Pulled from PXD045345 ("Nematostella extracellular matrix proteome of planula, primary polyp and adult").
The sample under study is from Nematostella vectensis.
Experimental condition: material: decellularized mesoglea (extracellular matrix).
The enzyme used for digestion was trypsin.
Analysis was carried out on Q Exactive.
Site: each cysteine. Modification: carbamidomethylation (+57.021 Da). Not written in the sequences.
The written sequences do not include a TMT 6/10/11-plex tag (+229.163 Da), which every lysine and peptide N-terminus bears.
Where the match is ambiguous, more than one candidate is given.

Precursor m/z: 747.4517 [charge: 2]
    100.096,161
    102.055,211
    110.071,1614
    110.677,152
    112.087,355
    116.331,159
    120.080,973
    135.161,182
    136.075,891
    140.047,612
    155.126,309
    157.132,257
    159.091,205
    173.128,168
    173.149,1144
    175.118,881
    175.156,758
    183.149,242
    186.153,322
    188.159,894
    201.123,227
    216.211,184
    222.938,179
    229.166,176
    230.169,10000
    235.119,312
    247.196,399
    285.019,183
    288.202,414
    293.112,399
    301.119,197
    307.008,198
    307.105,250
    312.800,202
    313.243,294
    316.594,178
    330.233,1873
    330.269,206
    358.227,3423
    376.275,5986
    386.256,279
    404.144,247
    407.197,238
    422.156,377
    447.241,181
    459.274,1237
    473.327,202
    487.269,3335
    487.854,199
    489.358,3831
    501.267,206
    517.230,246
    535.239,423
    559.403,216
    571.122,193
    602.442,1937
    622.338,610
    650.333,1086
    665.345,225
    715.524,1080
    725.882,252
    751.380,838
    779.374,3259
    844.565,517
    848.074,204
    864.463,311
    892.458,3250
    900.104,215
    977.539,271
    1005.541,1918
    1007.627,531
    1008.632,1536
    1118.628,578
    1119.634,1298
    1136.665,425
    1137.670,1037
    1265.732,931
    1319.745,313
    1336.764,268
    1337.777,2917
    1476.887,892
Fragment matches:
| m/z | ion |
|---|---|
| 102.055 | imm E |
| 136.075 | imm Y |
| 230.169 | intact tag |
| 293.112 | int(EY) |
| 330.233 | a1 |
| 358.227 | b1 |
| 376.275 | y1 |
| 404.144 | int(EYE-H2O) |
| 422.156 | int(EYE) |
| 459.274 | a2 |
| 487.269 | b2 |
| 489.358 | y2 |
| 535.239 | int(EYEL) |
| 602.442 | y3 |
| 622.338 | a3 |
| 650.333 | b3 |
| 715.524 | y4 |
| 751.380 | a4 |
| 779.374 | b4 |
| 844.565 | y5 |
| 864.463 | a5 |
| 892.458 | b5 |
| 1005.541 | b6 |
| 1007.627 | y6 |
| 1118.628 | b7 |
| 1136.665 | y7 |
Interpretation: QEYELIIK - confident, 99%
Mods: only the fixed ones | Formula: C64[13C]8H118N12[15N]2O19 | Calculated mass: 1492.8907 Da | Precursor mass error: -1.2 ppm | Matched intensity: 66% | Bond coverage: 7 of 7 | Observed mass: 1492.889 Da | Stretches of unproven order: none